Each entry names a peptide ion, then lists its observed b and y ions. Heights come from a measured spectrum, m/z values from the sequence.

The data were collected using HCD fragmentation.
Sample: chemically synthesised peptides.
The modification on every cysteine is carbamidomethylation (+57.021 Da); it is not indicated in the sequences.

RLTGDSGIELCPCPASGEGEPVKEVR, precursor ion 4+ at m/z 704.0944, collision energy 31
175.119 -- 40 y1
270.192 -- 10 b2
274.187 -- 97 y2
315.664 -- 4 b6++
344.175 -- 11 b7++
364.227 -- 31 y6++
371.240 -- 10 b3
400.717 -- 58 b8++
403.230 -- 27 y3
452.237 -- 31 y13+++
457.259 -- 14 y8++
465.238 -- 147 b9++
505.580 -- 30 y14+++
521.780 -- 64 y9++
531.325 -- 25 y4
537.931 -- 185 y15+++
543.289 -- 65 b5
550.291 -- 14 y10++
591.275 -- 87 y16+++
593.807 -- 66 y11++
601.795 -- 17 b11++
629.325 -- 34 y12++
630.321 -- 21 b6
677.852 -- 765 y13++
687.342 -- 306 b7
727.446 -- 118 y6
757.867 -- 161 y14++
800.426 -- 241 b8
806.393 -- 999 y15++
856.489 -- 6 y7
886.409 -- 207 y16++
886.423 -- 207 y25+++
913.510 -- 66 y8
929.469 -- 582 b9
942.951 -- 49 y17++
1007.472 -- 25 y18++
1042.553 -- 262 y9
1099.574 -- 52 y10
1186.606 -- 56 y11
1202.583 -- 100 b11
1257.643 -- 17 y12
1354.696 -- 187 y13
1514.727 -- 6 y14
1611.780 -- 6 y15

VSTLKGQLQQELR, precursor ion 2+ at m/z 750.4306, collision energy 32
175.119 -- 59 y1
187.108 -- 25 b2
288.155 -- 102 b3
288.203 -- 93 y2
401.239 -- 46 b4
417.246 -- 34 y3
529.334 -- 15 b5
542.311 -- 11 b10++
545.304 -- 59 y4
550.315 -- 248 y9++
586.356 -- 33 b6
606.857 -- 96 y10++
657.380 -- 114 y11++
673.363 -- 104 y5
700.896 -- 144 y12++
714.414 -- 29 b7
786.447 -- 132 y6
827.499 -- 21 b8
914.505 -- 104 y7
971.527 -- 999 y8
1083.616 -- 15 b10
1099.622 -- 297 y9
1212.706 -- 66 y10
1313.754 -- 23 y11
1400.786 -- 5 y12

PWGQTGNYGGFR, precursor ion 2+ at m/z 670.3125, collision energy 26
175.119 -- 27 y1
284.139 -- 461 b2
322.187 -- 7 y2
341.161 -- 93 b3
379.209 -- 24 y3
436.230 -- 76 y4
469.219 -- 105 b4
500.236 -- 14 y9++
570.267 -- 29 b5
599.294 -- 56 y5
621.786 -- 169 y11++
713.337 -- 37 y6
741.331 -- 8 b7
770.358 -- 223 y7
871.406 -- 311 y8
904.395 -- 14 b8
999.464 -- 111 y9
1018.438 -- 5 b10
1056.486 -- 999 y10
1165.506 -- 5 b11
1242.565 -- 175 y11

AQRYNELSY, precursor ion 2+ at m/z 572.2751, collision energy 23
182.081 -- 394 y1
200.103 -- 30 b2
269.113 -- 825 y2
356.204 -- 37 b3
381.680 -- 109 b6++
382.197 -- 65 y3
438.222 -- 140 b7++
472.727 -- 73 y7++
481.738 -- 312 b8++
511.240 -- 14 y4
519.267 -- 23 b4
633.310 -- 62 b5
762.353 -- 425 b6
875.437 -- 999 b7
944.447 -- 123 y7
962.469 -- 422 b8